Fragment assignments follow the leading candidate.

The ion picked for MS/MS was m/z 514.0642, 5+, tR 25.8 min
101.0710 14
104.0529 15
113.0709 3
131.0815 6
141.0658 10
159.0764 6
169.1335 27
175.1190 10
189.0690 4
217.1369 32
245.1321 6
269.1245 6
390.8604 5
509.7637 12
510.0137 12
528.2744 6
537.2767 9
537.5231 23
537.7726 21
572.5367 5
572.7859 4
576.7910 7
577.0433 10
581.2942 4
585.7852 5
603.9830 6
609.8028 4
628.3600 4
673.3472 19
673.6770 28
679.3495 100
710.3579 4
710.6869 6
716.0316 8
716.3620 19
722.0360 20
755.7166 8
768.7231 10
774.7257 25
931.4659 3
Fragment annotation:
175.12  y1 +R
528.27  y7^2+
585.79  y8^2+ +D
390.86  y8^3+
603.98  y14^3+
679.35  y16^3+ +PE
722.04  y17^3+ +Q
755.72  y18^3+ +T
774.73  y19^3+ +G
245.13  b2 +IM
217.14  a2
131.08  GT-28 internal
141.07  GT-18 internal
159.08  GT internal
189.07  MG internal
101.07  immonium Q
104.05  immonium M
Suggested sequence: IMGTQPEGIRLAEDREYFRER (highly likely)
PTMs: none
Calculated monoisotopic mass: 2565.2758 Da
Precursor error: +3.4 ppm
Intensity explained: 53%
Cleavages seen: 8 of 20
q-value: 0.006
Observed mass: 2565.285 Da
Stretches of unproven order: I1-M2, P6-E7, G8-E13, R15-E20

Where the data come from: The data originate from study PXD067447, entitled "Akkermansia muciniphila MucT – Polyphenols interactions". Source species: Akkermansia muciniphila ATCC BAA-835. The protease used was trypsin. Instrument: Orbitrap Exploris 480 (fragmentation by HCD).